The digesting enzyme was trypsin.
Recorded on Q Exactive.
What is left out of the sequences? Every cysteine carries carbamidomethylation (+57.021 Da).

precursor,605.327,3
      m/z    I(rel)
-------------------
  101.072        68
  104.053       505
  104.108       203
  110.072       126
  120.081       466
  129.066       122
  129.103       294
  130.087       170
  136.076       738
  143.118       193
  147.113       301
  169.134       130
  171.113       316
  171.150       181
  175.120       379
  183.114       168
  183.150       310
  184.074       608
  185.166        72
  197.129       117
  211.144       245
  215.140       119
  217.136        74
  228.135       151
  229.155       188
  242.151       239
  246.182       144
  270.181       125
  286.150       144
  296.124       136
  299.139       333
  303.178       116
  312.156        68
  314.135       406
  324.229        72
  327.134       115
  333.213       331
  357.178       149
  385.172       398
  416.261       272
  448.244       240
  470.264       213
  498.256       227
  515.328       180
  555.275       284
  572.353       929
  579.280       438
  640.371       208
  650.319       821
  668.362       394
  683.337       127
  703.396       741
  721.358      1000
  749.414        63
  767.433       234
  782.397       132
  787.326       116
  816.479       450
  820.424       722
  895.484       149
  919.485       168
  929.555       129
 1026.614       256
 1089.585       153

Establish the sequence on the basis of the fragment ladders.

Given a precursor m/z of 605.327 and a charge of 3+, the neutral mass equals 1812.959 Da.

Starting from water plus a proton (19.018), the y series reads from the C-terminus:
y1 147.113: +128.095 = K
y2 246.182: +99.069 = V
y3 333.213: +87.031 = S
y4 448.244: +115.031 = D
y5 579.280: +131.036 = M
y6 650.319: +71.039 = A
y7 721.358: +71.039 = A
y8 820.424: +99.066 = V
y9 919.485: +99.061 = V
y11 1089.585: +170.100 = possibly A + V, or G + L/I (order not shown)
Remaining mass between the last y ion and MH+: 724.38 = an open gap

b series, N-terminal end first, starting from the mass of a proton (1.007):
b? 129.066: +128.059 = possibly Q, or A + G (order not shown)
b? 228.135: +99.069 = V
b? 782.397: +554.262 = an open gap
b? 895.484: +113.087 = L/I

Given the precursor mass, the b ion at 228.135 and the y ion at 1089.585 break bonds that are 497.25 apart: an open gap
Given the precursor mass, the b ion at 782.397 and the y ion at 1089.585 break bonds that are 57.01 apart: G

What the steps support is <128.059>V<497.25>GLVVAAMDSVK; they leave the rest open. L = Leu or Ile.

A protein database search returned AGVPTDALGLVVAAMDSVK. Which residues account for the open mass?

128.059: AG, 128.059 by calculation
497.25: PTDAL, 497.249 by calculation
Peptide mass: 1812.966 Da (calculated).

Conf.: very strong
Peak identities:
- y1, 147.113
- y2, 246.182
- y3, 333.213
- y4, 448.244
- y5, 579.280
- y6, 650.319
- y7, 721.358
- y8, 820.424
- y9, 919.485
- y11, 1089.585
- b2, 129.066
- b3, 228.135
- b9, 782.397
- b10, 895.484
- y1-H2O, 129.103
- y1-NH3, 130.087
- y2-NH3, 229.155
- a2, 101.072
- internal ALG, 242.151
- internal GLV, 270.181
- internal PTD-H2O, 296.124
- internal PTD, 314.135
- internal DALG, 357.178
- internal PTDA, 385.172
- internal PTDAL, 498.256
- internal PTDALG, 555.275
- imm(M), 104.053